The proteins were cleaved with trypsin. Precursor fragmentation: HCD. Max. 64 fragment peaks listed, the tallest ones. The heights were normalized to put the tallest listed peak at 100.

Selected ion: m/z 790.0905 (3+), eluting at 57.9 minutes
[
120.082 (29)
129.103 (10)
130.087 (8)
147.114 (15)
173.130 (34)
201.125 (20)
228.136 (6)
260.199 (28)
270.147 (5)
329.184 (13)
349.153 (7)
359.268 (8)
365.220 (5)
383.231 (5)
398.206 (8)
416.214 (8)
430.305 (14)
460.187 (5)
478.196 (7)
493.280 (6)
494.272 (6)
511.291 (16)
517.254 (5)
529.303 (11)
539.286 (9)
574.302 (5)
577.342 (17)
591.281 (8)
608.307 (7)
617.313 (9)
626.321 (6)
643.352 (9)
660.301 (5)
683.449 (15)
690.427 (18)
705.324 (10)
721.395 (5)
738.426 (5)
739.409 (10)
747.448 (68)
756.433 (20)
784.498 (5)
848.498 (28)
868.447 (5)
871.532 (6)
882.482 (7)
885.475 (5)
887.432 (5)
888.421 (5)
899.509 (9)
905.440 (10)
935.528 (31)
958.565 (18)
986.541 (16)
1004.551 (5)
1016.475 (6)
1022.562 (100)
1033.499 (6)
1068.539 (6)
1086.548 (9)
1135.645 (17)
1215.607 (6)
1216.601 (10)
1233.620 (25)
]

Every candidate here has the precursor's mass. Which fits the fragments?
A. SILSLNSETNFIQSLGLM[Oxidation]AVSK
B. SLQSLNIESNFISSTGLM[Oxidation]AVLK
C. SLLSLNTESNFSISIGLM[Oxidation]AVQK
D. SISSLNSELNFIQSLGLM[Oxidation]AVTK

Answer B: SLQSLNIESNFISSTGLM[Oxidation]AVLK.

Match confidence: 0.99
Fragment annotation: y_10 at 1022.56, y_7 at 747.45, a_2 at 173.13, y_9 at 935.53, imm. F at 120.08, y_2 at 260.20, y_8 at 848.50, b_11 at 1233.62, b_7 at 756.43, b_2 at 201.13, y_6 at 690.43, y_10-CH4SO at 958.57, y_11 at 1135.65, y_5 at 577.34, b_5-H2O at 511.29, y_7-CH4SO at 683.45, y_1 at 147.11, y_4 at 430.31, b_3 at 329.18, b_5 at 529.30, y_1-H2O at 129.10, b_7-NH3 at 739.41, b_11-NH3 at 1216.60, b_10 at 1086.55, b_6 at 643.35, y_3 at 359.27, b_4-H2O at 398.21, y_1-NH3 at 130.09, b_4 at 416.21, SNF internal at 349.15, ESNF internal at 478.20, b_10-H2O at 1068.54, y_9-CH4SO at 871.53, b_11-H2O at 1215.61, b_6-NH3 at 626.32, LN internal at 228.14, b_8 at 885.48, b_8-NH3 at 868.45, y_8-CH4SO at 784.50, y_10-H2O at 1004.55, b_7-H2O at 738.43